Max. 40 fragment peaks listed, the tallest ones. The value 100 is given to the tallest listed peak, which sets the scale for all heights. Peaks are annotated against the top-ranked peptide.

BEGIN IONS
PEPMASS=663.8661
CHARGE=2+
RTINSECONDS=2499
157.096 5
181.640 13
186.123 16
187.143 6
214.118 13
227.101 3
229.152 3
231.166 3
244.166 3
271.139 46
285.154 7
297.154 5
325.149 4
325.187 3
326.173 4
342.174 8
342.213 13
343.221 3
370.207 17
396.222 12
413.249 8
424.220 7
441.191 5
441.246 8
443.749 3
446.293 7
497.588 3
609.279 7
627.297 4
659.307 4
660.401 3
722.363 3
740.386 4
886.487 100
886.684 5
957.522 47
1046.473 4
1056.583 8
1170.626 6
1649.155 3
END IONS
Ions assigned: 446.293 [y4]; 660.401 [y6 +VD]; 886.487 [y8 +PE]; 443.749 [y8(2+)]; 957.522 [y9 +A]; 1056.583 [y10 +V]; 1170.626 [y11 +N]; 157.096 [b2 +GV]; 271.139 [b3 +N]; 370.207 [b4 +V]; 441.246 [b5 +A]; 424.220 [b5-NH3]; 342.213 [a4]; 413.249 [a5]; 186.123 [int VN-CO]; 214.118 [int VN]; 227.101 [int PE]; 285.154 [int NVA]; 326.173 [int PEV]; 627.297 [int PEVDSV]
Potential peptides:
1) GVNVAPEVDSVLK (prob. 0.99)
Mass error: -1.1 ppm
Cleavages seen: 6 of 12
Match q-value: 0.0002
Protein match: Glucose-6-phosphate isomerase (PGI1, P12709)
Location: 124-136
Taxon: Saccharomyces cerevisiae
Precursor neutral mass: 1325.718 Da
Order not shown by the fragments: G1-V2, P6-E7, V8-D9, S10-K13

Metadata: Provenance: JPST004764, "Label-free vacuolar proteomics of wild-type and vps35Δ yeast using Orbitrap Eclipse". Sampled organism(s): Saccharomyces cerevisiae. Sample conditions: strain: BY4741; material: isolated vacuoles; genotype: wild type; time: stationary phase. Protease used: trypsin. Instrument and fragmentation method: Orbitrap Eclipse, HCD.